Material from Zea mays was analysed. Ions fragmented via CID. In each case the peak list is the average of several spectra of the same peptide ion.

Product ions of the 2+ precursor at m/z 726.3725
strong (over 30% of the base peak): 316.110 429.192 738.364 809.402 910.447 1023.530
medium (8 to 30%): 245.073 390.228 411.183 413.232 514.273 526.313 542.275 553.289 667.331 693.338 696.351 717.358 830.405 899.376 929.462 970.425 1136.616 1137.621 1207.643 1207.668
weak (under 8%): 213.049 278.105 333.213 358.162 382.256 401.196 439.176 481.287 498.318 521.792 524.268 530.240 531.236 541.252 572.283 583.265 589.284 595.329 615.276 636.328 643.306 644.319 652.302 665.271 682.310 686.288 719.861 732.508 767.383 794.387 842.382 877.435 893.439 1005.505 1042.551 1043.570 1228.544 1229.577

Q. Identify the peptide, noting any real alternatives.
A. {"DEALLTAANYGSVK": "99%"}

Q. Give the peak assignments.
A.
245.073	b2
278.105	internal-NY
316.110	b3
358.162	internal-TAAN
390.228	y4
401.196	a4
411.183	b4-H2O
429.192	b4
514.273	a5
524.268	b5-H2O
542.275	b5
553.289	y5
595.329	y12-H2O 2+
667.331	y6
696.351	b7-H2O
717.358	parent-H2O 2+
738.364	y7
767.383	b8-H2O
809.402	y8
910.447	y9
1023.530	y10
1136.616	y11
1207.643	y12

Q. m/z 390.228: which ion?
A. m/z 390.228 is assigned as y4, that is, the last 4 residues (GSVK), charge 1+.

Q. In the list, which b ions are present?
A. b2, b3, b4 and b5.